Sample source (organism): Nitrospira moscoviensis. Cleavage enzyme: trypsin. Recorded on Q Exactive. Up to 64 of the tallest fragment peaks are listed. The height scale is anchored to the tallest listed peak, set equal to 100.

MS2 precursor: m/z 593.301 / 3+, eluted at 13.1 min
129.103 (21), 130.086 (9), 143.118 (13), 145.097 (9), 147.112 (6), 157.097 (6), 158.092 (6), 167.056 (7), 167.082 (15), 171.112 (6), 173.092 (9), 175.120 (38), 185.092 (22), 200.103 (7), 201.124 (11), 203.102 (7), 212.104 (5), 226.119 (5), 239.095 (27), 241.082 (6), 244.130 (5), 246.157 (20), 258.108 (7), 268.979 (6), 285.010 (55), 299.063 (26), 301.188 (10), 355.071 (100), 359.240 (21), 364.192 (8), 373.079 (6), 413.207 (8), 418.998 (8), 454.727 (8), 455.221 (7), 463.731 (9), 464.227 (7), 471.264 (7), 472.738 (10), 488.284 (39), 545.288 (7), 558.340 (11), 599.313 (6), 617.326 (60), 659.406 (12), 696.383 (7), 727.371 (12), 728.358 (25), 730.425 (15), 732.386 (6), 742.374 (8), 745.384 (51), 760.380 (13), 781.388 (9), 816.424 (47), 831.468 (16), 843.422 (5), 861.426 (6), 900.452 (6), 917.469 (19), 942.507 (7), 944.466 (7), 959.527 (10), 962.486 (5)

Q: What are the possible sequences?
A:
- QRLM[+15.9949]GGTTTAQEEIAR, probability 99%

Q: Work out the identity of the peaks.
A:
y5	617.326
y6	745.384
y7	816.424
y4	488.284
y1	175.120
y6-17	728.358
internal-TT-18	185.092
y3	359.240
y2	246.157
y8	917.469
b7	760.380
y6-18	727.371
b9-18^2	472.738
internal-TA	173.092
internal-TA-28	145.097
y6-18^2	364.192
b7-18	742.374
b4	545.288
internal-AQ	200.103
internal-TT	203.102
internal-QE	258.108
b7-64	696.383
b9-18	944.466
y5-18	599.313
a7	732.386
y1-17	158.092
b8	861.426
y8-17	900.452
b8-18	843.422